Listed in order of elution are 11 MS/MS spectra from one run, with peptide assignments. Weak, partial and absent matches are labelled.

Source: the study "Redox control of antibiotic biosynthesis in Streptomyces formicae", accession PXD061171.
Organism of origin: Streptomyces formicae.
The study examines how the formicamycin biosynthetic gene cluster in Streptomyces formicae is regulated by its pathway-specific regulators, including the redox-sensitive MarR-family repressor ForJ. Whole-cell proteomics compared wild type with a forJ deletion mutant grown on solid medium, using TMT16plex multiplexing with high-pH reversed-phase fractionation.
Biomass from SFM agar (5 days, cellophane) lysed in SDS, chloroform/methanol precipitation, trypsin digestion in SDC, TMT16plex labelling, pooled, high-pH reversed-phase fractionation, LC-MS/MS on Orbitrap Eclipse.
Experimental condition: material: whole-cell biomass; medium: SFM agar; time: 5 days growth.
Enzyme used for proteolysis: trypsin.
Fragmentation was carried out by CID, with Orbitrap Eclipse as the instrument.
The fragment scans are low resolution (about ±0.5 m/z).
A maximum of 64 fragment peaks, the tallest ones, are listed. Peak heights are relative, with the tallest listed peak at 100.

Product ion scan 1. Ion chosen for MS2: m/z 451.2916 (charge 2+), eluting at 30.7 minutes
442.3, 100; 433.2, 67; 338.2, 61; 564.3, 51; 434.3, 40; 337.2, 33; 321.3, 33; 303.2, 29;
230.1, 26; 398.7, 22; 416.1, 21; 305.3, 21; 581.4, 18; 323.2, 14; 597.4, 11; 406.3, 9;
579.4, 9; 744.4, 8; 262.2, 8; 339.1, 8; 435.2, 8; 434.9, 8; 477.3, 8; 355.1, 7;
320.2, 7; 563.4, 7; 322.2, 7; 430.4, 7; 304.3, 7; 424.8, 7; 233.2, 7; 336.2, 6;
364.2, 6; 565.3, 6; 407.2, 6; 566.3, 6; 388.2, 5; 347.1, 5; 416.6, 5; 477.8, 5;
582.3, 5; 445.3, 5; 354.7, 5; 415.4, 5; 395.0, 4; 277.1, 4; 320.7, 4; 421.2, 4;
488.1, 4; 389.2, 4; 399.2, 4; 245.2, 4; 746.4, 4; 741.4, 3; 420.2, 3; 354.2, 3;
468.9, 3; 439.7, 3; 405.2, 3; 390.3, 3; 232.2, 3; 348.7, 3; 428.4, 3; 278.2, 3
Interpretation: not identified

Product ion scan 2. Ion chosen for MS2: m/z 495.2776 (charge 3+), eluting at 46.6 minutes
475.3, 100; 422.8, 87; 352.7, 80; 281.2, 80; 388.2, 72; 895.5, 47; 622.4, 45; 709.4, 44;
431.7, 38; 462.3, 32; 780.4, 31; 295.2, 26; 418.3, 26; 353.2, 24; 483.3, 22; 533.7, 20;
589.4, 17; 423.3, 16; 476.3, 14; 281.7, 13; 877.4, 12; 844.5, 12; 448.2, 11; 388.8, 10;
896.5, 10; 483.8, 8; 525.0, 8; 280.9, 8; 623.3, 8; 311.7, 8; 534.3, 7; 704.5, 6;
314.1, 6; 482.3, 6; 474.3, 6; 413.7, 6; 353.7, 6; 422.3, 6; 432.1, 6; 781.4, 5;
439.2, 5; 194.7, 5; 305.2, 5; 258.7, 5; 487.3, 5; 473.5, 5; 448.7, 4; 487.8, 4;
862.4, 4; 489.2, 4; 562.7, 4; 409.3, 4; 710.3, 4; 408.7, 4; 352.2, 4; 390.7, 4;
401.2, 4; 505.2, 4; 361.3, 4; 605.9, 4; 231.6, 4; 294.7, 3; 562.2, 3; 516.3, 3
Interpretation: unassigned

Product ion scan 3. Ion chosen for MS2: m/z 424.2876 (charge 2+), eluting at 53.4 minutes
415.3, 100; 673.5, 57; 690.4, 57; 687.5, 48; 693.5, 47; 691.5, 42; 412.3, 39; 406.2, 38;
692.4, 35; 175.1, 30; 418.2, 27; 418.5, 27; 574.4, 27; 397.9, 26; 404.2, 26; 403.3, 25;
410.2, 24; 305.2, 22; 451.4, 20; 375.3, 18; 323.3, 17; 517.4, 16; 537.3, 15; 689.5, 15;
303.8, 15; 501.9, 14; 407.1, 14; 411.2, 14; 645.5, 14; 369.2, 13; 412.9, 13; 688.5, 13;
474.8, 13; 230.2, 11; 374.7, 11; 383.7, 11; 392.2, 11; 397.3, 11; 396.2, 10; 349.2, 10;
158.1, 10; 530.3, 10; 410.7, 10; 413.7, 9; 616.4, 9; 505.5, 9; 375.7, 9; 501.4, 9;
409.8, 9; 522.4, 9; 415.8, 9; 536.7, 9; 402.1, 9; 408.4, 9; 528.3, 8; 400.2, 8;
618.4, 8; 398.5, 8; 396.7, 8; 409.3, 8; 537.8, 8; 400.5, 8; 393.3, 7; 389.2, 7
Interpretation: no peptide assigned

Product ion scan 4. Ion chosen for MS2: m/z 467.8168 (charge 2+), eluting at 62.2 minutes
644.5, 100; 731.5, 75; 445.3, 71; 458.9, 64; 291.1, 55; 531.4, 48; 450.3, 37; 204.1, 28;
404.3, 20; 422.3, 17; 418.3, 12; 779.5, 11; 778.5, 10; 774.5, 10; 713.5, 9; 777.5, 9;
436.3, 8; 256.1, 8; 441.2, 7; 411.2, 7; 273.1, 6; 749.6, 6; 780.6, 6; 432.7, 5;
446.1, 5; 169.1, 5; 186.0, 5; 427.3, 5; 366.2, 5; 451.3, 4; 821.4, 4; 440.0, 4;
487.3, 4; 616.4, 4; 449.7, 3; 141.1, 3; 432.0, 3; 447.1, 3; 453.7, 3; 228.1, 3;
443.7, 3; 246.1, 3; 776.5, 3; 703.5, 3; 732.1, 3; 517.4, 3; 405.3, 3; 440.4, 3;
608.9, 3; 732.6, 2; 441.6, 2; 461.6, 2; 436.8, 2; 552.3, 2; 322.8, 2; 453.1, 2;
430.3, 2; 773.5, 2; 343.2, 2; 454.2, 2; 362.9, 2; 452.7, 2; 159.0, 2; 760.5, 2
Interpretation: no peptide assigned

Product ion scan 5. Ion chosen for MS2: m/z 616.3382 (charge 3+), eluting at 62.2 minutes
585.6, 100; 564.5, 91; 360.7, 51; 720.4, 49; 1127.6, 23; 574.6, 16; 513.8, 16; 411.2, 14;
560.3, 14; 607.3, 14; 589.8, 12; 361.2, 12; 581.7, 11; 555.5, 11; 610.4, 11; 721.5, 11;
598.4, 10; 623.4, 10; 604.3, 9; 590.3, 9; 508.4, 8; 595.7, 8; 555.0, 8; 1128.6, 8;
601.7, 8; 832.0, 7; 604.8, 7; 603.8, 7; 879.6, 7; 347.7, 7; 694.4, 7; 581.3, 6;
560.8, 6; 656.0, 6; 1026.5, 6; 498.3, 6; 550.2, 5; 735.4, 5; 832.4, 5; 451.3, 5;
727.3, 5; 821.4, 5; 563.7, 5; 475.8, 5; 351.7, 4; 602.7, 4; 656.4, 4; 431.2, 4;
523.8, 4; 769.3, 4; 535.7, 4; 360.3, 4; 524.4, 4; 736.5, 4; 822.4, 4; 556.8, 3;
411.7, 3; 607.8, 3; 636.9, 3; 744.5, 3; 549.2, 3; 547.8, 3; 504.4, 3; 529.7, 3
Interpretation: (tmtpro)-TETVSGFTPDGK(tmtpro) (confidence 0.99)
PTMs: a TMTpro tag on the N-terminus and a TMTpro tag on K12; Taxon: Streptomyces formicae
Peak identities: 360.7: y4^2, 411.2: y5^2, 451.3: y1, 508.4: y2, 555.5: b8-H2O^2, 556.8: y8^2, 564.5: b8^2, 610.4: p-H2O^3, 623.4: y3, 720.4: y4, 735.4: b4, 821.4: y5, 879.6: b6, 1026.5: b7, 1127.6: b8, 1128.6: b8 iso1

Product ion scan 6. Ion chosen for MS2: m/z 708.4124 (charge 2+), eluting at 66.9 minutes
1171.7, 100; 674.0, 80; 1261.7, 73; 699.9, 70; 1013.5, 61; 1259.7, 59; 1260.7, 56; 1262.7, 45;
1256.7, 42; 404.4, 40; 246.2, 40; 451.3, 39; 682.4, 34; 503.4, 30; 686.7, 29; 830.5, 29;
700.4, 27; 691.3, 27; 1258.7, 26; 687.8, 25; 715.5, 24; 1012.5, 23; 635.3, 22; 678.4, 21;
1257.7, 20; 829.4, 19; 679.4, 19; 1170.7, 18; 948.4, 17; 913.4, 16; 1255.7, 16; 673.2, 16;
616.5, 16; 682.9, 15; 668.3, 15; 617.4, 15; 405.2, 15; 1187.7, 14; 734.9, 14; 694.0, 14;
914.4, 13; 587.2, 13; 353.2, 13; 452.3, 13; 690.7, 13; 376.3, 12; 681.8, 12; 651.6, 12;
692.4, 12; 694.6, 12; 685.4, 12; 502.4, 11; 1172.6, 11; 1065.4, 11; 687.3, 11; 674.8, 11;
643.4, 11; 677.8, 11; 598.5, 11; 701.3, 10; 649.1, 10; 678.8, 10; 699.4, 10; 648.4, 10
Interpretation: (tmtpro)-VVLVNPEDAR (confidence 0.80)
Peak identities: 246.2: y2, 376.3: a1, 404.4: b1, 405.2: b1 iso1, 503.4: b2, 587.2: y5, 616.5: b3, 699.9: p-H2O^2, 701.3: y6, 715.5: b4, 829.4: b5, 913.4: y8, 1012.5: y9, 1170.7: b8

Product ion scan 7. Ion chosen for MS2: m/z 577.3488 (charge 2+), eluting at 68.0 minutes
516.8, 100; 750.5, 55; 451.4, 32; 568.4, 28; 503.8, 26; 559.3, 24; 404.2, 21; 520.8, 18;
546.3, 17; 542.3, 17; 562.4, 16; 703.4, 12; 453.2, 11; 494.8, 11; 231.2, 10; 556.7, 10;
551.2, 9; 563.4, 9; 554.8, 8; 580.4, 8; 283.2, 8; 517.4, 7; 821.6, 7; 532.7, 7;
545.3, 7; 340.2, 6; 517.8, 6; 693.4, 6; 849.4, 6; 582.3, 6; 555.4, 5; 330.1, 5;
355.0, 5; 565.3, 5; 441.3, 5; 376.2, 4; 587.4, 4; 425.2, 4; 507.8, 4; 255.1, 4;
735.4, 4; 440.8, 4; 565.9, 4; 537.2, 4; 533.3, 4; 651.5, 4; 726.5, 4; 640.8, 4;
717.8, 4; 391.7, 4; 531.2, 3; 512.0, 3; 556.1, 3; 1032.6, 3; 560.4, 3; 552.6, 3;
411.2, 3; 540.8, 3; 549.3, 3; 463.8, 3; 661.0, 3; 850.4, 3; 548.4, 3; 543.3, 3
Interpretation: unassigned

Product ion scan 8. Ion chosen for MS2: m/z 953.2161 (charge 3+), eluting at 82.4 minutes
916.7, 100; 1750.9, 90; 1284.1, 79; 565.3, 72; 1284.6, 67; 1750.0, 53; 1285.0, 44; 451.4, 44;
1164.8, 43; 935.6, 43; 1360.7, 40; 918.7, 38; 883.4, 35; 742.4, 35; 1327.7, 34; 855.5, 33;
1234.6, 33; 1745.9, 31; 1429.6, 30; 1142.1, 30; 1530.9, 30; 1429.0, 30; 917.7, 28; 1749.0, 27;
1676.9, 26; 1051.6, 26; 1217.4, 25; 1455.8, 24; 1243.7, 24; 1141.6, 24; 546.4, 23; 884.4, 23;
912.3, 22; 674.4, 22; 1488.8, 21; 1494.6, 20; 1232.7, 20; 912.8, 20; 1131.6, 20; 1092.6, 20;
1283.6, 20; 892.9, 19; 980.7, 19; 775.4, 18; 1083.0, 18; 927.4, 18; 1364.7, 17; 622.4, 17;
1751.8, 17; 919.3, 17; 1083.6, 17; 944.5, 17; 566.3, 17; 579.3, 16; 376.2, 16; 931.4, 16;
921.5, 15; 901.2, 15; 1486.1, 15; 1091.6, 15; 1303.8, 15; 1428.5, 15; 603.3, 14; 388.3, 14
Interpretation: no reliable match

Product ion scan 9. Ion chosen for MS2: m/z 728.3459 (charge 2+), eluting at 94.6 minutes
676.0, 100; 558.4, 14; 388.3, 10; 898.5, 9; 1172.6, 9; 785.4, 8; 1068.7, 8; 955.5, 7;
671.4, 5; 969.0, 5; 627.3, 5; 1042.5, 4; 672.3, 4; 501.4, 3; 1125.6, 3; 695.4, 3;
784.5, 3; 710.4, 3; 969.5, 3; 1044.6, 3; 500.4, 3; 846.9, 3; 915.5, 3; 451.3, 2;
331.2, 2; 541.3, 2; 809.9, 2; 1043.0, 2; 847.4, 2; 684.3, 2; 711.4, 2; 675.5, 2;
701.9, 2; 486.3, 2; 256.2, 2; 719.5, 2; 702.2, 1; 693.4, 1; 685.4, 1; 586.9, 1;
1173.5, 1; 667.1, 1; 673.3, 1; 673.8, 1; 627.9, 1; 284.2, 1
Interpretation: unidentified

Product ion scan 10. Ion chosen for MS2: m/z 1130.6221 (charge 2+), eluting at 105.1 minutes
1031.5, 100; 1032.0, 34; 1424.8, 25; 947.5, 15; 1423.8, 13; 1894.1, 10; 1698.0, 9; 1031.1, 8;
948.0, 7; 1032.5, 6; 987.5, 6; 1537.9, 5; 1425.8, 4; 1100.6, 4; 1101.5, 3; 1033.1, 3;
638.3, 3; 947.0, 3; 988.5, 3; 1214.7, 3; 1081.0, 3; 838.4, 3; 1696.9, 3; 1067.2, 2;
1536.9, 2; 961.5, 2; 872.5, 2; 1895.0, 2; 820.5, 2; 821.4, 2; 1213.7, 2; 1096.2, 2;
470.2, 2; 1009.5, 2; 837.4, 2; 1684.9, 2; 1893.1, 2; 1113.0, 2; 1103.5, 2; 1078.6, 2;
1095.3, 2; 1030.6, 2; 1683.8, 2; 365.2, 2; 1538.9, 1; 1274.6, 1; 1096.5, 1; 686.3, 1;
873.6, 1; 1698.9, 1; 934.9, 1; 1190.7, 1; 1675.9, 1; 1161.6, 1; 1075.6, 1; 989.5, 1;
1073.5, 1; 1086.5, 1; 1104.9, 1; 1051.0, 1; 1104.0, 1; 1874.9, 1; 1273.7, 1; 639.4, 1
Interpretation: none found

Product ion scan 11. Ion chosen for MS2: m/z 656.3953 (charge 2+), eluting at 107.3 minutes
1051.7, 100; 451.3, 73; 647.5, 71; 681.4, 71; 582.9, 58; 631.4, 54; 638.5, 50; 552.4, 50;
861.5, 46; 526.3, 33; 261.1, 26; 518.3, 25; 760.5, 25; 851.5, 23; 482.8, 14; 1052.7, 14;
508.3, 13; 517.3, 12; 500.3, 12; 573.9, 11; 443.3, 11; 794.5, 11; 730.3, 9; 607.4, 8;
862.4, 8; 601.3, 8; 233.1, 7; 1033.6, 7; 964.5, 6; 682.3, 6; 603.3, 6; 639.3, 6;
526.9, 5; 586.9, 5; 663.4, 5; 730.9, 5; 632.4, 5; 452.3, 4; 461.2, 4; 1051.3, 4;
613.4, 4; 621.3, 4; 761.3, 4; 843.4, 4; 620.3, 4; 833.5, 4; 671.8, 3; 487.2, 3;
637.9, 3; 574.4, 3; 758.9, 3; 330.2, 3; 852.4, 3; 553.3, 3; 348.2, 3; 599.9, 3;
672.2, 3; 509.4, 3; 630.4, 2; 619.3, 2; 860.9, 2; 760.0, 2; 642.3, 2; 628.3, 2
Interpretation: none found